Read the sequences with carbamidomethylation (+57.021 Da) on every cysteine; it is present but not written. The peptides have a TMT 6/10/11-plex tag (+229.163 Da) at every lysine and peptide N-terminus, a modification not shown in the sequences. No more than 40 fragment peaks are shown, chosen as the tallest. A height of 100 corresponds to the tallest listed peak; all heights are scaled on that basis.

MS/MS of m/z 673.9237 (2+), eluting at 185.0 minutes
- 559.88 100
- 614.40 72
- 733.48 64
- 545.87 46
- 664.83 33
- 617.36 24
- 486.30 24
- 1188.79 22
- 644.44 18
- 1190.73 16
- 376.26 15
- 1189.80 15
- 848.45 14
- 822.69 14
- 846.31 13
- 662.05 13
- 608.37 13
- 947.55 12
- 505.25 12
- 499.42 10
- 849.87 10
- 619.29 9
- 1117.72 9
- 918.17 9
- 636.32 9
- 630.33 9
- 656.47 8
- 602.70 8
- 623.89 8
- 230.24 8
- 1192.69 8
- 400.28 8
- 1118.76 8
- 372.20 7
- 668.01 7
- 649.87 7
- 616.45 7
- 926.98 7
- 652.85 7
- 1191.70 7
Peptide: GLVDKFPL (0.99)
Modifications: only the fixed ones; Monoisotopic mass: 1345.8375 Da; Source protein: Glycerol-3-phosphate dehydrogenase [NAD(+)], cytoplasmic (Gpd1, O35077); Position in protein: 314-321; Organism: Rattus norvegicus; Observed mass: 1345.833 Da; Order not shown by the fragments: G1-L2
Identified fragments:
- b6 2+, 559.88
- b4, 614.40
- y4, 733.48
- precursor-H2O 2+, 664.83
- b5 2+, 486.30
- y3, 376.26
- y5, 848.45
- b7 2+, 608.37
- y6, 947.55
- b3, 499.42
- b2, 400.28
- a2, 372.20

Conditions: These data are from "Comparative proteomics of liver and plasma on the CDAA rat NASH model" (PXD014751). Source species: Rattus norvegicus. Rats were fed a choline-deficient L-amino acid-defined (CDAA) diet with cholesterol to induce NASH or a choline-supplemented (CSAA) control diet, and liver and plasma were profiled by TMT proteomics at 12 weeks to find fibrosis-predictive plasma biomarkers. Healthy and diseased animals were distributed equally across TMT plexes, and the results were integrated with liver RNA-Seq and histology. Sample details: strain: Han Wistar (RjHan:WI); time: 12 weeks on diet; diet: CDAA and CSAA animals mixed in one TMT plex. Protein cleavage by trypsin. How were the spectra acquired? On Orbitrap Fusion Lumos, using CID. Fragment m/z values are accurate only to about 0.5.